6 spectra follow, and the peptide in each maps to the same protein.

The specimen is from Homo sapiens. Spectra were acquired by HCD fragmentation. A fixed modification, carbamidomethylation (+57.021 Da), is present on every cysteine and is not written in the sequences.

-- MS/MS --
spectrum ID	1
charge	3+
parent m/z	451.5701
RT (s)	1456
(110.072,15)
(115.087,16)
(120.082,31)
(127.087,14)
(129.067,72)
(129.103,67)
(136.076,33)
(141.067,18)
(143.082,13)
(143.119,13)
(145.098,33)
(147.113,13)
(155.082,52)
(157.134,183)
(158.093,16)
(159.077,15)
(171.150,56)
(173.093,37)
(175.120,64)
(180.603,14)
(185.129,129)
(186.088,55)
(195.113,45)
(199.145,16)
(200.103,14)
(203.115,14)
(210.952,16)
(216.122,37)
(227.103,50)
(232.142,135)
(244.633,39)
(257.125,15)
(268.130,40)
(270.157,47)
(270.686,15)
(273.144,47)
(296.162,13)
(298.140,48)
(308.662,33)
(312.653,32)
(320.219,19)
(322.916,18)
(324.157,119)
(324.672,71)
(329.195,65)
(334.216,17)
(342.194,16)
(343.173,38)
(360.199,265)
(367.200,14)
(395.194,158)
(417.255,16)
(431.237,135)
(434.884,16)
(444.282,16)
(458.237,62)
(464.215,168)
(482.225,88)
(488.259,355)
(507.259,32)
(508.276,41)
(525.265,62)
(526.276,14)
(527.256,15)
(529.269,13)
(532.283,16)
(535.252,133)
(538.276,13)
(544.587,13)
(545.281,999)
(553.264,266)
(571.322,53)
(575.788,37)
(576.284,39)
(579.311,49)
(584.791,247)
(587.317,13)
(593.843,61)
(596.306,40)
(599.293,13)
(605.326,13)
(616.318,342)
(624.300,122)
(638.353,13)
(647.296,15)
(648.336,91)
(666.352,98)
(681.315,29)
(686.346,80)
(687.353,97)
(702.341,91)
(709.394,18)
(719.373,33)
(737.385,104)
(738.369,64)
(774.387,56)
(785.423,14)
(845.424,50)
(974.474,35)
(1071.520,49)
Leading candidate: LAPPEASAAGGAQGR - 0.99
Explained peaks:
115.087  int. AA-CO
129.067  int. AG
141.067  int. AS-H2O
143.082  int. AA
157.134  a(2)+
158.093  y(1)-NH3+
159.077  int. AS
175.120  y(1)+
180.603  y(3)++
185.129  b(2)+
186.088  int. QG
195.113  int. PP
200.103  int. AQ
216.122  y(4)++
227.103  int. PE
232.142  y(2)+
244.633  y(5)++
257.125  int. GAQ
273.144  y(6)++
298.140  int. PEA
308.662  y(7)++
324.157  int. PPE
343.173  y(3)-NH3+
360.199  y(3)+
395.194  int. APPE
431.237  y(4)+
482.225  int. PPEAS
488.259  y(5)+
508.276  b(5)+
527.256  y(12)-H2O++
545.281  y(6)+
553.264  int. PPEASA
575.788  y(13)-H2O++
576.284  y(13)-H2O++ isotope
579.311  b(6)+
584.791  y(13)++
599.293  y(7)-NH3+
616.318  y(7)+
638.353  a(7)+
648.336  b(7)-H2O+
666.352  b(7)+
687.353  y(8)+
709.394  a(8)+
719.373  b(8)-H2O+
737.385  b(8)+
774.387  y(9)+
845.424  y(10)+
974.474  y(11)+
1071.520  y(12)+

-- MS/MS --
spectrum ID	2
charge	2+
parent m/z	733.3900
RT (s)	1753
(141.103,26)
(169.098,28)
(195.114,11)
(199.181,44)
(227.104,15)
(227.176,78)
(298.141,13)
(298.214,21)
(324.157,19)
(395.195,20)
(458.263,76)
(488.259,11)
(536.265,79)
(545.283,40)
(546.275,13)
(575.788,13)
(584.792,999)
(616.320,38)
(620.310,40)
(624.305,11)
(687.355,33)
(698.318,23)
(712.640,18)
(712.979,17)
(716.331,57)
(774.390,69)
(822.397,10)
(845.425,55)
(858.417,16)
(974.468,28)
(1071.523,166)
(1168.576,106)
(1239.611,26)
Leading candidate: LLAPPEASAAGGAQGR - 0.99
Explained peaks:
141.103  int. AP-CO
169.098  int. AP
195.114  int. PP
199.181  a(2)+
227.104  int. PE
227.176  b(2)+
298.141  int. PEA
298.214  b(3)+
324.157  int. PPE
395.195  int. APPE
488.259  y(5)+
536.265  y(12)++
545.283  y(6)+
575.788  y(13)-H2O++
584.792  y(13)++
616.320  y(7)+
620.310  y(14)++
687.355  y(8)+
774.390  y(9)+
845.425  y(10)+
974.468  y(11)+
1071.523  y(12)+
1168.576  y(13)+
1239.611  y(14)+

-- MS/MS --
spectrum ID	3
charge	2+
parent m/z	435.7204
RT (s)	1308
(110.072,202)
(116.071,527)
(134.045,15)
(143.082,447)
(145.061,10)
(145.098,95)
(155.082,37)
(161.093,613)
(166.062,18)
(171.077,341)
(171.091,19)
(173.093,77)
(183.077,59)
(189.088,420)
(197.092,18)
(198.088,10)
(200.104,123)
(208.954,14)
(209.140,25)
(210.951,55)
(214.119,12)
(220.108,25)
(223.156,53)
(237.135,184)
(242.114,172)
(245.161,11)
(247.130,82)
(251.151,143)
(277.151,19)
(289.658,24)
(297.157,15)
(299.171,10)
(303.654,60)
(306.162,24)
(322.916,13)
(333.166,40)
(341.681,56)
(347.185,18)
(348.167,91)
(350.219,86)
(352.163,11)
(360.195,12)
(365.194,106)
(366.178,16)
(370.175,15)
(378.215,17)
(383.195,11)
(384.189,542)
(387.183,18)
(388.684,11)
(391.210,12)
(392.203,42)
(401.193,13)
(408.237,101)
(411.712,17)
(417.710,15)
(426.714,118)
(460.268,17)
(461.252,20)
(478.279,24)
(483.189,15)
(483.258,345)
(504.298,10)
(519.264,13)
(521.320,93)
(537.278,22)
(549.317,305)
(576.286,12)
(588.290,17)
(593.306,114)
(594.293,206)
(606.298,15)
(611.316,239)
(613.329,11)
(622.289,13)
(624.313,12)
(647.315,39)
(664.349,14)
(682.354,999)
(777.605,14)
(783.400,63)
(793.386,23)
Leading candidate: STAQVHLD - 0.99
Explained peaks:
110.072  immonium H
134.045  y(1)+
145.098  int. TA-CO
155.082  int. TA-H2O
161.093  a(2)+
171.077  b(2)-H2O+
173.093  int. TA
189.088  b(2)+
200.104  int. AQ
209.140  int. VH-CO
223.156  int. HL-CO
237.135  int. VH
242.114  b(3)-H2O+
247.130  y(2)+
251.151  int. HL
297.157  y(5)-H2O++
299.171  int. AQV
303.654  b(6)-H2O++
306.162  y(5)++
333.166  y(6)-NH3++
341.681  y(6)++
350.219  int. VHL
360.195  b(7)-H2O++
365.194  int. QVH
366.178  y(3)-H2O+
370.175  b(4)-H2O+
383.195  y(7)-H2O++
384.189  y(3)+
392.203  y(7)++
426.714  parent-H2O++
478.279  int. QVHL
483.258  y(4)+
593.306  y(5)-H2O+
594.293  y(5)-NH3+
606.298  b(6)-H2O+
611.316  y(5)+
624.313  b(6)+
664.349  y(6)-H2O+
682.354  y(6)+
783.400  y(7)+

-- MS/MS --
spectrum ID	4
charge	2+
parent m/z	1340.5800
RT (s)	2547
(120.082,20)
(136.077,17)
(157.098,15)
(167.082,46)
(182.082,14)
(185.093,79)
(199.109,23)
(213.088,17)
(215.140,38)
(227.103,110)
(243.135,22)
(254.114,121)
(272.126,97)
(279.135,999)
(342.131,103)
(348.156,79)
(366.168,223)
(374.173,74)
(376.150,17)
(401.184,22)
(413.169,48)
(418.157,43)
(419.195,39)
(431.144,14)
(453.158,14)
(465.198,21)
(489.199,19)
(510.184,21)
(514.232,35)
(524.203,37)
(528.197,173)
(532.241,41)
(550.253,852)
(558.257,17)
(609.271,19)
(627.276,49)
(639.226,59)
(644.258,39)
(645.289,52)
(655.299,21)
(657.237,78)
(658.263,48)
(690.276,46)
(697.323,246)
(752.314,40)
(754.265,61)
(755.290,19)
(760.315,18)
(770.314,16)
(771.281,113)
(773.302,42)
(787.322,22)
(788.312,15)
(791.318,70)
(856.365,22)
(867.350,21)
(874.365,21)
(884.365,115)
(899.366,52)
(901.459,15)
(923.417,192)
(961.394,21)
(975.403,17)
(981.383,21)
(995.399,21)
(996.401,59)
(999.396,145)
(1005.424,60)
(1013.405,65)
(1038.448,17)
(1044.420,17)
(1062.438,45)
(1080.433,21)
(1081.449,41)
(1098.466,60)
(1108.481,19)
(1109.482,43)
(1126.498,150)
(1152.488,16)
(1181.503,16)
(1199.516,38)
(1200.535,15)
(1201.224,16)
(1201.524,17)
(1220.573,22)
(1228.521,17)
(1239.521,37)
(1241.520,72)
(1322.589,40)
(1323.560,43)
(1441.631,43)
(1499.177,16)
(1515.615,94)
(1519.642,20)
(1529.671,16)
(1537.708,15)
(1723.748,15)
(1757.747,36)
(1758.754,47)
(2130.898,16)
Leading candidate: LEPEDADENIDVTSNDPEFPSSPY - 0.99
Explained peaks:
120.082  immonium F
136.077  immonium Y
157.098  int. PS-CO
167.082  int. PS-H2O
182.082  y(1)+
185.093  int. PS
199.109  int. EP-CO
213.088  int. DP
215.140  a(2)+
227.103  int. EP
243.135  b(2)+
254.114  int. PSS-H2O
272.126  int. PSS
279.135  y(2)+
342.131  int. PED
348.156  y(3)-H2O+
366.168  y(3)+
374.173  int. PEF
413.169  int. PEDA
418.157  int. TSND
419.195  int. FPSS
431.144  int. EDAD
489.199  int. DPEF
528.197  int. PEDAD
532.241  y(5)-H2O+
550.253  y(5)+
558.257  int. PEFPS
645.289  int. PEFPSS
655.299  b(6)+
657.237  int. PEDADE
697.323  y(6)+
752.314  b(7)-H2O+
899.366  b(8)+
923.417  y(8)+
995.399  b(9)-H2O+
1013.405  b(9)+
1038.448  y(9)+
1108.481  b(10)-H2O+
1126.498  b(10)+
1152.488  y(10)+
1239.521  y(11)+
1241.520  b(11)+
1322.589  b(12)-H2O+
1323.560  b(12)-NH3+
1441.631  b(13)+
1757.747  b(16)+
1758.754  b(16)+ isotope
2130.898  b(19)+

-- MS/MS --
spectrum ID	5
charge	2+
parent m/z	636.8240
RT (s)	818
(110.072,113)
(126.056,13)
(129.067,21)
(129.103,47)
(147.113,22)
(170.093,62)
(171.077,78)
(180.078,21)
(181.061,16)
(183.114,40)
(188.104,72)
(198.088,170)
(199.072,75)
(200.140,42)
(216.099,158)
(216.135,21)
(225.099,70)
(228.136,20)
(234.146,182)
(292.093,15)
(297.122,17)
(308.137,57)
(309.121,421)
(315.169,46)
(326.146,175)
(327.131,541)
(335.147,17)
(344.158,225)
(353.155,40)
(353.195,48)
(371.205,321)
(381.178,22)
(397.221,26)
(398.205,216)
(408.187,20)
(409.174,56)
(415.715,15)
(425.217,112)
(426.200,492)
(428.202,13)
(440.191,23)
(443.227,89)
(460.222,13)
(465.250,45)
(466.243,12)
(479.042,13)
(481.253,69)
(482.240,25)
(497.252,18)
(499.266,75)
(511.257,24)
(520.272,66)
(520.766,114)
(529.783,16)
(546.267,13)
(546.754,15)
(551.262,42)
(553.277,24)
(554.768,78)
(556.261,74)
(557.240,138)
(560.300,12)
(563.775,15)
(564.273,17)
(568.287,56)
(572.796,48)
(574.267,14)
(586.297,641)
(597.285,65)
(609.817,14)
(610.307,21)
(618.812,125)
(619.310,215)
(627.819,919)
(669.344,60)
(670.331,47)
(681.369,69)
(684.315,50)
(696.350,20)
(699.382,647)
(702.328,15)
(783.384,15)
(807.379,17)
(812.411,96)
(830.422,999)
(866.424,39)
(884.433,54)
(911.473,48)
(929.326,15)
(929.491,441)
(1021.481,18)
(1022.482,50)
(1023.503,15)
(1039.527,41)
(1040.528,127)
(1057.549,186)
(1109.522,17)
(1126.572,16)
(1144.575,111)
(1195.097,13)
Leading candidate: QSQVMLSQHSK - 0.99
Explained peaks:
110.072  immonium H
129.103  y(1)-H2O+
147.113  y(1)+
188.104  a(2)+
198.088  b(2)-H2O+
199.072  b(2)-NH3+
200.140  int. QV-CO
216.099  b(2)+
216.135  y(2)-H2O+
225.099  int. HS
228.136  int. QV
234.146  y(2)+
315.169  int. SQV
326.146  b(3)-H2O+
327.131  b(3)-NH3+
335.147  int. SQH-H2O
344.158  b(3)+
353.155  int. SQH
353.195  y(3)-H2O+
371.205  y(3)+
415.715  y(7)++
425.217  b(4)-H2O+
426.200  b(4)-NH3+
440.191  int. SQHS
443.227  b(4)+
460.222  int. MLSQ
465.250  y(8)++
466.243  int. LSQH
481.253  y(4)-H2O+
482.240  y(4)-NH3+
499.266  y(4)+
520.272  y(9)-H2O++
520.766  y(9)-NH3++
554.768  b(10)-H2O++
556.261  b(5)-H2O+
557.240  b(5)-NH3+
563.775  b(10)++
564.273  b(10)++ isotope
568.287  y(5)-H2O+
572.796  y(10)++
574.267  b(5)+
586.297  y(5)+
627.819  parent-H2O++
669.344  b(6)-H2O+
670.331  b(6)-NH3+
681.369  y(6)-H2O+
699.382  y(6)+
812.411  y(7)-H2O+
830.422  y(7)+
884.433  b(8)-H2O+
911.473  y(8)-H2O+
929.491  y(8)+
1022.482  b(9)-NH3+
1040.528  y(9)-NH3+
1057.549  y(9)+
1126.572  y(10)-H2O+
1144.575  y(10)+

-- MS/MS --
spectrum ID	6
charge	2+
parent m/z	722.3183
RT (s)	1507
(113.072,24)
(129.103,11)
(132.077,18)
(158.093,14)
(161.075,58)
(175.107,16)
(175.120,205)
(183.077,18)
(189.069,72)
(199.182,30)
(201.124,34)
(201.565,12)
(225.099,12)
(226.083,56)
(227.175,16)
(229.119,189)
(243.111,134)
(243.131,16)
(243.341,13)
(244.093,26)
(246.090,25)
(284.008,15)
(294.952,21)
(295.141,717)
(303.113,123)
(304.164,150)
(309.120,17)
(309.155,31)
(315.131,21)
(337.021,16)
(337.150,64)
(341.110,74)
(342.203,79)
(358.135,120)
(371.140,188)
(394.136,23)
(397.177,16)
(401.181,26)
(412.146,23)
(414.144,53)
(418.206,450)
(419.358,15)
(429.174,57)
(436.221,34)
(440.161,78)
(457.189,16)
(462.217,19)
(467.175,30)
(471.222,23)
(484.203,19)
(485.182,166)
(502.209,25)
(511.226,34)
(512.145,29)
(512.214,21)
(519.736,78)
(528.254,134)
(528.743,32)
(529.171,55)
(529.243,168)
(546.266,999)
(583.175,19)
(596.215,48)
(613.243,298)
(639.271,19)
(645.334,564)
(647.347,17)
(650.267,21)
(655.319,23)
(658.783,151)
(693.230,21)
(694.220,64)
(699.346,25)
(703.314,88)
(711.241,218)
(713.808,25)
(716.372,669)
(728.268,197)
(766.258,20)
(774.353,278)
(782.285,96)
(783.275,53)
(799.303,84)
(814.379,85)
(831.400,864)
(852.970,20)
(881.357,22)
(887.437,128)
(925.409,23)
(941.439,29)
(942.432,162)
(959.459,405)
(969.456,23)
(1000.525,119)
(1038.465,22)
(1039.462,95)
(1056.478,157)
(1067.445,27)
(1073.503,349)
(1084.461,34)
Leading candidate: [Gln->pyro-Glu]-QAGMNQDAVQNER - 0.99
Explained peaks:
158.093  y(1)-NH3+
161.075  int. GM-CO
175.120  y(1)+
183.077  b(2)+
189.069  int. GM
243.111  int. NQ
244.093  int. QD
246.090  int. MN
303.113  int. GMN
304.164  y(2)+
315.131  int. QDA
358.135  int. NQD
371.140  b(4)+
401.181  y(3)-NH3+
418.206  y(3)+
429.174  int. NQDA
457.189  a(5)+
467.175  b(5)-H2O+
471.222  int. VQNE
485.182  b(5)+
528.254  y(4)-H2O+
528.743  y(9)-NH3++
529.243  y(4)-NH3+
546.266  y(4)+
596.215  b(6)-NH3+
613.243  b(6)+
645.334  y(5)+
699.346  y(6)-NH3+
711.241  b(7)-NH3+
713.808  parent-NH3++
716.372  y(6)+
728.268  b(7)+
782.285  b(8)-NH3+
799.303  b(8)+
814.379  y(7)-NH3+
831.400  y(7)+
881.357  b(9)-NH3+
941.439  y(8)-H2O+
942.432  y(8)-NH3+
959.459  y(8)+
1056.478  y(9)-NH3+
1073.503  y(9)+

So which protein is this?
Photoreceptor-specific nuclear receptor (NR2E3, Q9Y5X4).

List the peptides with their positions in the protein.
QAGMNQDAVQNER (110-122), STAQVHLD (126-133), LEPEDADENIDVTSNDPEFPSSPY (186-209), LLAPPEASAAGGAQGR (277-292), LAPPEASAAGGAQGR (278-292), QSQVMLSQHSK (348-358).

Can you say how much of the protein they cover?
Covered residues: 72/410 (18%).